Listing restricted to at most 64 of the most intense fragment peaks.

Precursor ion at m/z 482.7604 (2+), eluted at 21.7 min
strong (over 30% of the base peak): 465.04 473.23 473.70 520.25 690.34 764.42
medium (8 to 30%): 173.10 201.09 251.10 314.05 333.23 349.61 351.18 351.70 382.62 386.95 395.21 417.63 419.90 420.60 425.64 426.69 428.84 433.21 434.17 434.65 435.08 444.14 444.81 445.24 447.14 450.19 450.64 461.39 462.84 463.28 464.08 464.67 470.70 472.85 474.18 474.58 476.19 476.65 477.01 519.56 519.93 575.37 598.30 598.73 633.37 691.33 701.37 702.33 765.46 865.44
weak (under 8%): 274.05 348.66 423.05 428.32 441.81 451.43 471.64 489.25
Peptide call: VTMLSASQK (99%)
Precursor error: +0.3 ppm | Share of listed intensity explained: 36% | Bonds covered: 6 of 8 | From protein: Cytochrome c oxidase subunit 4 isoform 1, mitochondrial (Cox4i1, P19783) | Location: 52-60 | Protein's organism: Mus musculus | Specificity: one end was not made by the enzyme | Stretches of unproven order: A6-S7, Q8-K9
Peak labels: 173.10 [a2] | 201.09 [b2] | 314.05 [b3-H2O] | 433.21 [y4] | 445.24 [b4] | 473.70 [prec-H2O^2+] | 520.25 [y5] | 633.37 [y6] | 690.34 [b7] | 691.33 [b7 isotope] | 764.42 [y7] | 765.46 [y7 isotope] | 865.44 [y8]

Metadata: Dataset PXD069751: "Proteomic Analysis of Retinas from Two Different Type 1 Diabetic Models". The sample under study is from Mus musculus. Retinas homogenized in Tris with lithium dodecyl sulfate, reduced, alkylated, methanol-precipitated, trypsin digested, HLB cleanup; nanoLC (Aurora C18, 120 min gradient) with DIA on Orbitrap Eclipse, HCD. Sample details: material: retina. The digesting enzyme was trypsin. Fragment spectra were generated by CID and measured on Orbitrap Eclipse. Fragment m/z values are accurate only to about 0.5.